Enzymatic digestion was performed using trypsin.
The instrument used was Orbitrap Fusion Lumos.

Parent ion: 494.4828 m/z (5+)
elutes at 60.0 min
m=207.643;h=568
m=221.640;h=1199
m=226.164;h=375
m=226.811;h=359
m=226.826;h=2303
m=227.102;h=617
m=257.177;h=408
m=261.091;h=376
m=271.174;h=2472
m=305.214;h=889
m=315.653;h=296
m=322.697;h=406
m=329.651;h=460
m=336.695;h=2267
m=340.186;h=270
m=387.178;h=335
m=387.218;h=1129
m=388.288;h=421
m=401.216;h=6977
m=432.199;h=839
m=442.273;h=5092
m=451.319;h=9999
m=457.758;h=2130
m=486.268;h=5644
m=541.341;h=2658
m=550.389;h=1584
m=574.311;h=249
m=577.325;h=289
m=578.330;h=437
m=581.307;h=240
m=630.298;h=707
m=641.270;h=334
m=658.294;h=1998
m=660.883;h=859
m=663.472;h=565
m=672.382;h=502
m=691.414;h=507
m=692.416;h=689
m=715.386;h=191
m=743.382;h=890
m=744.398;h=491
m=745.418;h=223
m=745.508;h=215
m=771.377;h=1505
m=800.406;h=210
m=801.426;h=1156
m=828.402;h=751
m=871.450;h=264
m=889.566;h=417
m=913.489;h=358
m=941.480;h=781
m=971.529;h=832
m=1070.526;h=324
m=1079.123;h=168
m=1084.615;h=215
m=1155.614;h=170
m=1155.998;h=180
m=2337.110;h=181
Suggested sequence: [+304.2071]-HVMELGIPNM[+15.9949]HPELVK[+304.2071] (0.85); alternatively something else (0.15)
PTMs: a TMTpro tag on the N-terminus, oxidation on M10 and a TMTpro tag on K16
Monoisotopic mass: 2467.3577 Da
Share of listed intensity explained: 70%
Bonds covered: 11 of 15
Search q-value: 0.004
Residues whose order the peaks leave open: P8-H11, P12-E13
Fragment ions: b1++ = 221.640 | y1++ = 226.164 | int(PE) = 227.102 | int(ME) = 261.091 | b2++ = 271.174 | cleaved tag = 305.214 | b3++ = 336.695 | int(PEL) = 340.186 | b4++ = 401.216 | b1 = 442.273 | y1 = 451.319 | b5++ = 457.758 | b6++ = 486.268 | b2 = 541.341 | y2 = 550.389 | y7-H2O++ = 578.330 | y3 = 663.472 | b3 = 672.382 | b4 = 801.426 | y5 = 889.566 | b6 = 971.529 | b7 = 1084.615